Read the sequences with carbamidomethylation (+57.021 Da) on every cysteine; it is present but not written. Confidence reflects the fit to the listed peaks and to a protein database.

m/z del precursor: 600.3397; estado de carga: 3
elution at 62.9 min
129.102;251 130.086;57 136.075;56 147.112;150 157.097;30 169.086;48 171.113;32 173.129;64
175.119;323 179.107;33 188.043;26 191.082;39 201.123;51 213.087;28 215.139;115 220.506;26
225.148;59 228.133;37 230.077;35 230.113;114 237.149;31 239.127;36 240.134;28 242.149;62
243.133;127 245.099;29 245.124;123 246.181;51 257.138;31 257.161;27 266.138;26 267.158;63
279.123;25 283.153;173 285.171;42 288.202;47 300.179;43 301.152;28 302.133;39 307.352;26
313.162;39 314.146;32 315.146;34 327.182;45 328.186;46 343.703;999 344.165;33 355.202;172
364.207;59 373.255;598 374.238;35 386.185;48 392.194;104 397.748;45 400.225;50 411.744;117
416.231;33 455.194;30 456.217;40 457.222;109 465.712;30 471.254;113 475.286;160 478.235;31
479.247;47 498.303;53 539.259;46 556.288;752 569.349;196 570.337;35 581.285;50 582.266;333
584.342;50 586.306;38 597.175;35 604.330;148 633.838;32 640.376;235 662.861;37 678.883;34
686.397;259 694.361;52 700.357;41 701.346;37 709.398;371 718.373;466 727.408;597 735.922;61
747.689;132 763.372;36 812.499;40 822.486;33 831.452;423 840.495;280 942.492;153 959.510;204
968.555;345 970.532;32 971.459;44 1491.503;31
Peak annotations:
129.102,y1-H2O
130.086,y1-NH3
147.112,y1
173.129,internal-SL-CO
201.123,internal-SL
215.139,internal-EI-CO
228.133,internal-LN
230.113,internal-TQ
242.149,internal-LQ
243.133,internal-EI
246.181,y2
285.171,b5(2+)
355.202,b7-H2O(2+)
364.207,b7(2+)
374.238,y3
411.744,b8-H2O(2+)
416.231,y7(2+)
471.254,y8-H2O(2+)
475.286,y4
498.303,b4
569.349,b5
604.330,y5
640.376,b6
662.861,b12(2+)
700.357,y6-H2O
701.346,y6-NH3
709.398,b7-H2O
718.373,y6
727.408,b7
812.499,a8
822.486,b8-H2O
831.452,y7
840.495,b8
942.492,y8-NH3
959.510,y8
968.555,b9
Hits:
1. RVEIAASLQLNETQVK: 99%
Chemical formula: C77H135N23O26; Monoisotopic mass: 1797.9949 Da; Error: +1.3 ppm; Source protein: Homeobox protein Hox-A1 (HOXA1, P49639); Location: 259-274; Protein's organism: Homo sapiens; Precursor neutral mass: 1797.997 Da

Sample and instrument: Organism(s): Homo sapiens. Sample details: strain: U2OS; extract: His10-SUMO-2 conjugate purification (denaturing). Proteolysis: trypsin. Peptide fragmentation: HCD.